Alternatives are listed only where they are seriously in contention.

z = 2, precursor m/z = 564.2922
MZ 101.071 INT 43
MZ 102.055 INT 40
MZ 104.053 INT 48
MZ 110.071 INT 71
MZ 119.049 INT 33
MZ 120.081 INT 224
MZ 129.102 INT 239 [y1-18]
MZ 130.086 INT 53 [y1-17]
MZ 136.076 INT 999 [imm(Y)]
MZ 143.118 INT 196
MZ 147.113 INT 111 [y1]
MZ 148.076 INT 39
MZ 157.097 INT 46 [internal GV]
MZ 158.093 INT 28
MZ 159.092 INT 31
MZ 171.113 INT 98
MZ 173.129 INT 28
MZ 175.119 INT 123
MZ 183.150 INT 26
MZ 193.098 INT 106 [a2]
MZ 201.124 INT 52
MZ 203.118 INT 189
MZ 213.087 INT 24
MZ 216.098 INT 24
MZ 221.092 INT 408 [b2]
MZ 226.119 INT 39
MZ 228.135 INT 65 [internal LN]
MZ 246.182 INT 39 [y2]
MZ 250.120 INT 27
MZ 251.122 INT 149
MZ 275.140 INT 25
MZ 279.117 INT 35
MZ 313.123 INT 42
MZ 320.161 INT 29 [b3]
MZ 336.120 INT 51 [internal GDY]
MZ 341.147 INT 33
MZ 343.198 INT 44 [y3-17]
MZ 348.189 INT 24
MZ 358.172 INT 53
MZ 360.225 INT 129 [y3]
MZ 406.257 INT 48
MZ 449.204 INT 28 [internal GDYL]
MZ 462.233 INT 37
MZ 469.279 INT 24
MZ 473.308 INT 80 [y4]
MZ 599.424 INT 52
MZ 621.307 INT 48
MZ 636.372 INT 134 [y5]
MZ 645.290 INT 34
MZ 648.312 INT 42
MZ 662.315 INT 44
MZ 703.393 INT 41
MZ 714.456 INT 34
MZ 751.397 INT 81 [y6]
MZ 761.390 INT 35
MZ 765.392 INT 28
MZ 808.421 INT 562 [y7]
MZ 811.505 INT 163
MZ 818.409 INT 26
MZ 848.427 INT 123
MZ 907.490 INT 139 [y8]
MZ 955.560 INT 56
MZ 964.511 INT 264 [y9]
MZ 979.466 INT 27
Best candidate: YGVGDYLNVK [confident]
Modified residues: none
Theoretical neutral mass: 1126.5659 Da
Error: +3.5 ppm
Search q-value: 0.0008
Order not shown by the fragments: none

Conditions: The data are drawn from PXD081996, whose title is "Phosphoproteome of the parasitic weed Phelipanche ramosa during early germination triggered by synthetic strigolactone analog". Conditions of this sample: organism: Phelipanche ramosa; material: seeds. Peptides were generated by digestion with trypsin. These are HCD spectra acquired on Orbitrap Exploris 240.